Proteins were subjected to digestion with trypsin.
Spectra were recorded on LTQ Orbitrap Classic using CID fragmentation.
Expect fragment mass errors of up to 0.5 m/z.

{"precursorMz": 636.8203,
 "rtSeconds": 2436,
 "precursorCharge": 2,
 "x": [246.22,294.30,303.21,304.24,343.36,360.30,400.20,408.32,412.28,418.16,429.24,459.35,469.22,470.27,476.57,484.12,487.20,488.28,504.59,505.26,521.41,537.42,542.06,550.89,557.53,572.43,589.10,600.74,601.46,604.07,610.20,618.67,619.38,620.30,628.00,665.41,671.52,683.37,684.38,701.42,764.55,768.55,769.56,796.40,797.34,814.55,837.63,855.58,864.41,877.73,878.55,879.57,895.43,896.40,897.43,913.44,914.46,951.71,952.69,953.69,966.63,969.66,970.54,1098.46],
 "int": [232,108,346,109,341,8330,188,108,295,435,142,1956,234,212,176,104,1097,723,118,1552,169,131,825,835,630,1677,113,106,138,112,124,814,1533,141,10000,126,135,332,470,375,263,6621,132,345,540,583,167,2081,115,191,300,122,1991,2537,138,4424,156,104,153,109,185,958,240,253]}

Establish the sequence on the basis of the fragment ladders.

Given a precursor m/z of 636.8203 and a charge of 2+, the neutral mass equals 1271.626 Da.

Reading from the C-terminal end, the y series starts at water plus a proton (19.018):
y2 246.22: +227.20 = a gap consistent with A + R, or K/Q + V, or L/I + N
y3 303.21: +56.99 = G
y4 360.30: +57.09 = G
y5 459.35: +99.05 = V
y6 572.43: +113.08 = L/I
y8 768.55: +196.12 = a gap consistent with P + V
y9 855.58: +87.03 = S
y10 969.66: +114.08 = N
Step from the last y ion to MH+: 302.97 = a gap consistent with F + R, or M(+15.99) + R

For the b series, read from the N-terminus and start from a proton (1.007):
b? 418.16: +417.15 = an open gap
b? 505.26: +87.10 = S
b? 701.42: +196.16 = a gap consistent with P + V
b? 814.55: +113.13 = L/I
b? 913.44: +98.89 = V
b? 970.54: +57.10 = G
b? 1098.46: +127.92 = a gap consistent with K/Q, or A + G
MH+ less water exceeds the last b ion by 156.16, corresponding to R

b 1098.46 plus y 246.22 differs from the neutral mass plus two protons by 71.04 = A

Putting the steps together: <302.97>NS<196.16>LVGGAR. This is not a full sequence. Each L may be isoleucine.

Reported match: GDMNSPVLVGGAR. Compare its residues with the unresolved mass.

- GDM: calculated 303.089, observed 302.97
- PV: calculated 196.121, observed 196.16
The peptide's calculated mass is 1271.629 Da.

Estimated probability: 99%
Fragment ions:
246.22: y2
303.21: y3
360.30: y4
459.35: y5
572.43: y6
768.55: y8
855.58: y9
969.66: y10
550.89: y11++
418.16: b4
505.26: b5
701.42: b7
814.55: b8
913.44: b9
970.54: b10
1098.46: b12
343.36: y4-NH3
542.06: y11-H2O++
487.20: b5-H2O
683.37: b7-H2O
684.38: b7-NH3
796.40: b8-H2O
797.34: b8-NH3
895.43: b9-H2O
896.40: b9-NH3
628.00: precursor-H2O++
769.56: y8 M+1
897.43: b9-NH3 M+1
914.46: b9 M+1